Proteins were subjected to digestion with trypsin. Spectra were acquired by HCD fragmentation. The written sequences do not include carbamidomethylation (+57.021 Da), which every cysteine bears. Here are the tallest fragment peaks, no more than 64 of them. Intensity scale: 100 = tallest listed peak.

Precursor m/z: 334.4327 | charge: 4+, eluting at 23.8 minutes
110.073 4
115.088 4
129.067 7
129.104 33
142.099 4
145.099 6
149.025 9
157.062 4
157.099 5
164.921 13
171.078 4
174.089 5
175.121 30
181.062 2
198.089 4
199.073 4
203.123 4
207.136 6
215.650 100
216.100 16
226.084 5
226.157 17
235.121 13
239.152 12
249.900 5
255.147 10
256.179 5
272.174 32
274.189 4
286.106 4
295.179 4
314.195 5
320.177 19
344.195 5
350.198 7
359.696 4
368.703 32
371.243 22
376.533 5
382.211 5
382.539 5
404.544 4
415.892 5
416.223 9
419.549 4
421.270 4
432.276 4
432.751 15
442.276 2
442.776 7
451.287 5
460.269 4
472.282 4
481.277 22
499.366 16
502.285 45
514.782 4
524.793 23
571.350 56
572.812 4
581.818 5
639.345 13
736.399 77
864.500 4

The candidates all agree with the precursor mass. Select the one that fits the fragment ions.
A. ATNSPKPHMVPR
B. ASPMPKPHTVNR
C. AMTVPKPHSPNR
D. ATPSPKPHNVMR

Answer: A, ATNSPKPHMVPR.

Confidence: almost certain
Peak labels: 736.399 is y6 | 502.285 is y4 | 272.174 is y2 | 368.703 is y6(2+) | 175.121 is y1 | 524.793 is y9(2+) | 481.277 is y8(2+) | 371.243 is y3 | 320.177 is y5(2+) | 226.157 is int(PK) | 216.100 is int(TN) | 432.751 is y7(2+) | 235.121 is int(PH) | 639.345 is y5 | 255.147 is y2-NH3 | 350.198 is y9(3+) | 145.099 is a2 | 581.818 is y10(2+) | 572.812 is y10-H2O(2+) | 864.500 is y7 | 198.089 is int(TN-H2O) | 110.073 is imm(H) | 460.269 is int(PKPH)